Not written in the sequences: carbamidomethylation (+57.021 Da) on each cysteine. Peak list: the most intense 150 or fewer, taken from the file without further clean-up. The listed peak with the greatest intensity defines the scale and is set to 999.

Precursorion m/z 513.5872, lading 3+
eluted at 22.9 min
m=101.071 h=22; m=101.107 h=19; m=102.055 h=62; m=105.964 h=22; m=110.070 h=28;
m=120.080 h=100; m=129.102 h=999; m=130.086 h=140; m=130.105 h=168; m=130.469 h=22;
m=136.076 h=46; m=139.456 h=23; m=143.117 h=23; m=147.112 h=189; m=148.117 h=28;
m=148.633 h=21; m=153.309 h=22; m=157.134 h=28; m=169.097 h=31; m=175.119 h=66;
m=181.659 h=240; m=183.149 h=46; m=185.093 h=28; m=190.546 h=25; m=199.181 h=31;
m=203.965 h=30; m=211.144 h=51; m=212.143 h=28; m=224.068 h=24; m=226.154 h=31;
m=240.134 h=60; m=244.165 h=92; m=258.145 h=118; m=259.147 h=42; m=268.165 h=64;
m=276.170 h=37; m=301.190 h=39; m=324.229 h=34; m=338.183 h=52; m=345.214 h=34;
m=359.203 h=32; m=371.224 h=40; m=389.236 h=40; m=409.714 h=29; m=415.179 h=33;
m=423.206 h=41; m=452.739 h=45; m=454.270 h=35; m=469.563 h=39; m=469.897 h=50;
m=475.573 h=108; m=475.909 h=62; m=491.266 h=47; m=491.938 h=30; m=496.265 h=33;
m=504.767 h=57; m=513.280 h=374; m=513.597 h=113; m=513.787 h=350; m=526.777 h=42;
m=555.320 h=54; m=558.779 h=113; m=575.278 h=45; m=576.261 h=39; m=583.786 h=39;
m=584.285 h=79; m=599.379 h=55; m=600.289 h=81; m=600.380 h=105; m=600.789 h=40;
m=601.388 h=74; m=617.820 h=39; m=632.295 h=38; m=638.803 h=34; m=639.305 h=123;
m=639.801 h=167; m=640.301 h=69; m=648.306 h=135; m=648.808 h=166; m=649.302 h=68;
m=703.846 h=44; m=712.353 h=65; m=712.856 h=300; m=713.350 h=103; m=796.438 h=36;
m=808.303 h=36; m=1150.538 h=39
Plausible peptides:
  FKM(ox)PDM(ox)HFKTPK [98%]
Modifications: oxidation on M3 and oxidation on M6; Intensity explained: 35%; Bond coverage: 6 of 11; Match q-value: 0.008; Source protein: AHNAK nucleoprotein (Ahnak, E9Q616)
Fragment ions:
m/z 101.107: immonium K
m/z 110.070: immonium H
m/z 120.080: immonium F
m/z 129.102: y1-H2O
m/z 130.086: y1-NH3
m/z 130.105: y1-H2O isotope
m/z 147.112: y1
m/z 148.117: y1 isotope
m/z 226.154: y2-H2O
m/z 244.165: y2
m/z 276.170: b2
m/z 345.214: y3
m/z 423.206: b3
m/z 452.739: y7++
m/z 526.777: y9-CH4SO++
m/z 558.779: y9++
m/z 632.295: y10++
m/z 648.306: b10++
m/z 648.808: b10++ isotope

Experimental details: Biological source: Mus musculus. Digest: trypsin. Tandem mass spectra were obtained on Orbitrap Eclipse by means of HCD fragmentation.